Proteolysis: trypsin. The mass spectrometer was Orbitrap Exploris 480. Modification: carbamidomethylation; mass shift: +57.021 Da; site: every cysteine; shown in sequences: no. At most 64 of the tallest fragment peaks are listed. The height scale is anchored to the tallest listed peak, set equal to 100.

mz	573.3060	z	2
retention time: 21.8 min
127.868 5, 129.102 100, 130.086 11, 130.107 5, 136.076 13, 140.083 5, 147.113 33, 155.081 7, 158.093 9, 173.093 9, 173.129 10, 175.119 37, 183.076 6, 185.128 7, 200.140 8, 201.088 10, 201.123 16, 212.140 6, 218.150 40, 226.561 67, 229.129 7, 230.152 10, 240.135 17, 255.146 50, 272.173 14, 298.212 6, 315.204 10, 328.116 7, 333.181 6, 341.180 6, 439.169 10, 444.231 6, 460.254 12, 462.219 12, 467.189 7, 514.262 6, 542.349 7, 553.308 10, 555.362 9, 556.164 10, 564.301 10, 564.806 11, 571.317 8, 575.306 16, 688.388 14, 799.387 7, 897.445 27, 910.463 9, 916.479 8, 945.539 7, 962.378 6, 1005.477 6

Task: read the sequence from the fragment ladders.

At charge 2+, a precursor m/z of 573.3060 gives a neutral mass of 1144.597 Da.

Reading the y ions from the C-terminus, with water plus a proton (19.018) as the start:
y1 147.113: +128.095 = K
y2 218.150: +71.037 = A
y3 333.181: +115.031 = D
y4 462.219: +129.038 = E
y5 575.306: +113.087 = L/I
y6 688.388: +113.082 = L/I
y8 945.539: +257.151 = perhaps E + K, or R + T (order unknown)
Last y ion to whole peptide (MH+): 200.07 = perhaps A + E (order unknown)

In the b series, reading runs from the N-terminus and begins at a proton (1.007):
b2 201.088: +200.081 = perhaps A + E (order unknown)
b ion 571.317: +370.229 = a gap that this step does not resolve

Sequence with mass gaps: (200.081 Da)(257.151 Da)LLEDAK. Read L as L or I.

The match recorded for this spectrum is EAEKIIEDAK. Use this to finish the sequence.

200.081 = EA (calculated 200.080)
257.151 = EK (calculated 257.138)
Peptide mass: 1144.598 Da (calculated).

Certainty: 99%
What each peak is:
  129.10 y_1-H2O
  130.09 y_1-NH3
  130.11 y_1-H2O iso1
  147.11 y_1
  173.09 a_2
  183.08 b_2-H2O
  200.14 y_2-H2O
  201.09 b_2
  201.12 y_2-NH3
  218.15 y_2
  333.18 y_3
  462.22 y_4
  553.31 b_5-H2O
  564.30 prec-H2O(2+)
  564.81 prec-H2O(2+) iso1
  571.32 b_5
  575.31 y_5
  688.39 y_6
  910.46 b_8-H2O
  945.54 y_8